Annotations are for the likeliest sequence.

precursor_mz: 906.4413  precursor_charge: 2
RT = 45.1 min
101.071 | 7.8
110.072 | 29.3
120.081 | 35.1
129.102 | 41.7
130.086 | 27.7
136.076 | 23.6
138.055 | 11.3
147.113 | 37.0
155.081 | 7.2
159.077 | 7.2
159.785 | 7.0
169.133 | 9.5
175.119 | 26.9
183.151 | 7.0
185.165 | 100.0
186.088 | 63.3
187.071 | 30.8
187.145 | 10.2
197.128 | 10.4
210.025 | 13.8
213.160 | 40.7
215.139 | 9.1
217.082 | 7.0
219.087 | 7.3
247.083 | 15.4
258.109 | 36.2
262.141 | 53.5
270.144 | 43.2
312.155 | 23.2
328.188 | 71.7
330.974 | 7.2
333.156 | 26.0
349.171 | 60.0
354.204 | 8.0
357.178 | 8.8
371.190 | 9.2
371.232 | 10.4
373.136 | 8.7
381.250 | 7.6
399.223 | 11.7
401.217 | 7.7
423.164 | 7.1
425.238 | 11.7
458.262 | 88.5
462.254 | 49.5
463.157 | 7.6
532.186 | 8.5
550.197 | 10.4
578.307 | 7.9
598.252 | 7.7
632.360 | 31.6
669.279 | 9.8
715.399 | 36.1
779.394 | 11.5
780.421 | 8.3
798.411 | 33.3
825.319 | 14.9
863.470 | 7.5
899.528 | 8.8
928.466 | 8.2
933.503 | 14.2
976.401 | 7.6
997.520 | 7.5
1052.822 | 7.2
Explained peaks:
* 120.081 = immonium F
* 129.102 = y(1)-H2O
* 130.086 = y(1)-NH3
* 147.113 = y(1)
* 185.165 = a(2)
* 213.160 = b(2)
* 258.109 = internal DAA
* 262.141 = y(2)
* 328.188 = b(3)
* 349.171 = y(3)
* 357.178 = internal VDAA
* 371.232 = a(4)
* 373.136 = internal DAAD
* 399.223 = b(4)
* 462.254 = y(4)
* 632.360 = y(6)
* 715.399 = y(7)-CH4SO
* 779.394 = y(7)
* 933.503 = y(9)-CH4SO
* 997.520 = y(9)
Candidate: LVDAADTEAFM(ox)GIISDK - near certain, 99%
Molecular formula: C78H126N18O29S
Monoisotopic mass: 1810.8659 Da
Precursor mass error: +1.2 ppm
Explained intensity: 50%
Protein: Dynein axonemal heavy chain 2 (DNAH2, Q9P225)
Position in protein: 2656-2672
Species: Homo sapiens
Residues whose order the peaks leave open: L1-V2, A5-E8, A9-F10, G12-I13

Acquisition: Organism of origin: Homo sapiens. Experimental condition: material: ejaculated spermatozoa. Digest: trypsin. The data were collected using HCD fragmentation.